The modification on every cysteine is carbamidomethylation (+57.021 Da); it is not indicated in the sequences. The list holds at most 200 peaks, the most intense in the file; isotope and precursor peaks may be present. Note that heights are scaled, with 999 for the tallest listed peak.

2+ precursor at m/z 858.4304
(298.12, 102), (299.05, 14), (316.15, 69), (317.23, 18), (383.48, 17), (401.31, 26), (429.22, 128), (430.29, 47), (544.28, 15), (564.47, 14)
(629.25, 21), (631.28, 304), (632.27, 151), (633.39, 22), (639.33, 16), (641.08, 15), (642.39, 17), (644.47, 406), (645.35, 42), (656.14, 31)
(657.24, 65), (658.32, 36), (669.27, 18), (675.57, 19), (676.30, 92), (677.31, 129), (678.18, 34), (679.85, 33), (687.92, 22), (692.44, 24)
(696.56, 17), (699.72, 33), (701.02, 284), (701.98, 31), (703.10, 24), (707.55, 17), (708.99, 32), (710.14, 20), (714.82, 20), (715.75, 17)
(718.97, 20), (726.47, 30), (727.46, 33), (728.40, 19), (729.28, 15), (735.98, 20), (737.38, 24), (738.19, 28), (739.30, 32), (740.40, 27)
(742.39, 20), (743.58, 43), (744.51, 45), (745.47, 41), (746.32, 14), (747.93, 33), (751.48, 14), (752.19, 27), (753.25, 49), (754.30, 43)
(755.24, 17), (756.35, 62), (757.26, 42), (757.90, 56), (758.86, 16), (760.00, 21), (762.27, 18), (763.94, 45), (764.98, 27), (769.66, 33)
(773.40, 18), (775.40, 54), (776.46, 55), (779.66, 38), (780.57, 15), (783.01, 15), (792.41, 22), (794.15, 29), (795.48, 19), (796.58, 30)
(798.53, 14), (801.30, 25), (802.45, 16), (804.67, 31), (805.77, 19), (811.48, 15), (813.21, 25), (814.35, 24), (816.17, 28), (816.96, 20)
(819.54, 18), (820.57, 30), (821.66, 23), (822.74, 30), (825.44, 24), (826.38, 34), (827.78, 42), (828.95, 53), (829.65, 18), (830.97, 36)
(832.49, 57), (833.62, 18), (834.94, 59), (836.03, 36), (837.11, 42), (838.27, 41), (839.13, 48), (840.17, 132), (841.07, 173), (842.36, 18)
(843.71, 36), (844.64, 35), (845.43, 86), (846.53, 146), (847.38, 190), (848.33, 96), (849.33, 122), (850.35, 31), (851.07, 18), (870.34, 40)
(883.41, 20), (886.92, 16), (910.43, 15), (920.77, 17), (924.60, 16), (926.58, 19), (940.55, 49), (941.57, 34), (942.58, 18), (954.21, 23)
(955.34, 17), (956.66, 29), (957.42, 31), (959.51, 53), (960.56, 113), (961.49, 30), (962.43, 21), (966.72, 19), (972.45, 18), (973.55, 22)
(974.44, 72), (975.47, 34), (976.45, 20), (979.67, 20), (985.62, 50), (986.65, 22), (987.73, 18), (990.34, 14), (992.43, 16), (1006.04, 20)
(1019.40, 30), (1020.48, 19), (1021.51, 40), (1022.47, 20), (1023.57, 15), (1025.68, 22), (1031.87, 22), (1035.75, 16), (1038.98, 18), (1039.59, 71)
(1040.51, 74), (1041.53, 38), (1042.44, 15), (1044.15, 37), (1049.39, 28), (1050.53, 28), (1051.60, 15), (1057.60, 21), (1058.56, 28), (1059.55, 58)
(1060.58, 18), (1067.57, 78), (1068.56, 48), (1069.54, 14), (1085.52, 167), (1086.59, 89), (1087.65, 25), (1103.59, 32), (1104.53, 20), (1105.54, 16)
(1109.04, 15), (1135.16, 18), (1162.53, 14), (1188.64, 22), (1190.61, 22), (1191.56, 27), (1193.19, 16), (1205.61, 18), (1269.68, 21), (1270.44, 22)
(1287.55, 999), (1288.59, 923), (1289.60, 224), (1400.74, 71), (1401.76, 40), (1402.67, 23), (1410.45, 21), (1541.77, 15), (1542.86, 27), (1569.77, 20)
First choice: TTILPSEDDIPEVMR
Reliability: 0.99
Modified residues: none
Cleavages seen: 5 of 14
From protein: Aminotransferase class I/classII large domain-containing protein (KP509_25G051100, A0A8T2RS63)
Residues: 446-460
Organism: Ceratopteris richardii
Measured neutral mass: 1714.846 Da
Ions assigned:
1287.55,y11
1288.59,y11 iso1
644.47,y11²⁺
631.28,y5
701.02,y12²⁺
1085.52,b10
632.27,y5 iso1
429.22,b4
849.33,precursor-H2O²⁺
298.12,b3-H2O
1086.59,b10 iso1
1067.57,b10-H2O
974.44,y8
1400.74,y12
316.15,b3
1068.56,b10-H2O iso1
744.51,y6
1401.76,y12 iso1
975.47,y8 iso1
957.42,y8-NH3
401.31,a4
742.39,b7

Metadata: The analysed material came from Ceratopteris richardii. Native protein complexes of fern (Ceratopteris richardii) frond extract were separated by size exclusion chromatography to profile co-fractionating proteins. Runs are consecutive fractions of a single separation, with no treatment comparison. The sample: run type: fraction series; material: frond extract; extract: native extract, size exclusion chromatography. Peptides were generated by digestion with trypsin. MS/MS acquired on Orbitrap Fusion. The fragment scans are low resolution (about ±0.5 m/z).